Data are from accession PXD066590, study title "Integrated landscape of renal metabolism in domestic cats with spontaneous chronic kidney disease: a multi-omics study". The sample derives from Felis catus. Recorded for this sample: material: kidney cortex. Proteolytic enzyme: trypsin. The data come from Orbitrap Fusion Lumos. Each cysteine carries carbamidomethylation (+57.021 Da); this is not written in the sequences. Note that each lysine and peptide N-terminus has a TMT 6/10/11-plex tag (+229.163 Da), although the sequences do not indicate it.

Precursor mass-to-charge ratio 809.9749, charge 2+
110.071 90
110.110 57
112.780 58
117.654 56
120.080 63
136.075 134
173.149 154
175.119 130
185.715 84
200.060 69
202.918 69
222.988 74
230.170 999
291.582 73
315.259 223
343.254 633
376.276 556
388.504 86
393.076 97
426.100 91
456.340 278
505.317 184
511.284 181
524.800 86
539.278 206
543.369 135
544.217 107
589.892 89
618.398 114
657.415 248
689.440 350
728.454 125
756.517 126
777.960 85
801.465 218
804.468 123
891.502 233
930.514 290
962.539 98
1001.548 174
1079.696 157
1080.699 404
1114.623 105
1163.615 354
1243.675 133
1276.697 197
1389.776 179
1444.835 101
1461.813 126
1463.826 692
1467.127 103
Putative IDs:
1. LISNASDALEK (secure, 99%)
Molecular formula: C65[13C]8H125N15[15N]2O23
Error: +0.6 ppm
Matched intensity: 59%
Bonds covered: 10 of 10
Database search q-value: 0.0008
Order taken from the database: none
Peaks accounted for: y1 +K at 376.276, y2 +E at 505.317, y3 +L at 618.398, y4 +A at 689.440, y5 +D at 804.468, y6 +S at 891.502, y7 +A at 962.539, y9 +SN at 1163.615, y10 +I at 1276.697, b1 +L at 343.254, b2 +I at 456.340, b3 +S at 543.369, b4 +N at 657.415, b5 +A at 728.454, b7 +SD at 930.514, b8 +A at 1001.548, b9 +L at 1114.623, b10 +E at 1243.675, a1 at 315.259, prec-NH3²⁺ at 801.465, cleaved tag at 230.170